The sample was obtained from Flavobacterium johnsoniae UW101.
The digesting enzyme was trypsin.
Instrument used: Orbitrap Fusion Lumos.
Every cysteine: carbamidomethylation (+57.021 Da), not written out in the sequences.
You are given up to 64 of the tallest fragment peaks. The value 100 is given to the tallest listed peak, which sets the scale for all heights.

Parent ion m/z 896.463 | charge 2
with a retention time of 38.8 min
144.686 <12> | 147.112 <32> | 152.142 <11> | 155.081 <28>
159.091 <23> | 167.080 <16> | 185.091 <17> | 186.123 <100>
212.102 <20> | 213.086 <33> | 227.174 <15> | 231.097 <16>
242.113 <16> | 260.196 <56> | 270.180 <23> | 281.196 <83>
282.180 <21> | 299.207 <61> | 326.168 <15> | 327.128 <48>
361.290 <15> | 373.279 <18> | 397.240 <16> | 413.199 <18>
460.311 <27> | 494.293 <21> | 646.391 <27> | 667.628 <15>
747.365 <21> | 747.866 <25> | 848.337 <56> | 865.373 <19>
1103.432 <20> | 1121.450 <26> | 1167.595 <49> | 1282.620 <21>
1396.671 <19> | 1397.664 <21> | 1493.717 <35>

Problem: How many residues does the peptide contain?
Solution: It has 17 residues.

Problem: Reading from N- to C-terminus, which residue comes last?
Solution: The residue is lysine (K).

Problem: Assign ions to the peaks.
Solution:
147.11  y1
155.08  int(PG)
159.09  imm W
186.12  b2
212.10  int(PGG)
227.17  int(IL)
260.20  y2
281.20  b3-H2O
282.18  b3-NH3
299.21  b3
327.13  int(PGGN[Deamidated])
373.28  y3
460.31  y4
646.39  y5
747.37  y14^2
747.87  y14^2+i
1167.60  y10
1282.62  y11
1396.67  y13
1397.66  y13+i
1493.72  y14

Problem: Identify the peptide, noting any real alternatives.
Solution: {"GKLPGGN[Deamidated]GTTFDWSILK": "very strong, 98%"}

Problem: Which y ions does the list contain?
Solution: y1, y2, y3, y4, y5, y10, y11, y13 and y14.

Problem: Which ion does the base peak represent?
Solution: The ion observed at m/z 186.123 is b2. It represents the first 2 residues (GK), charge 1+.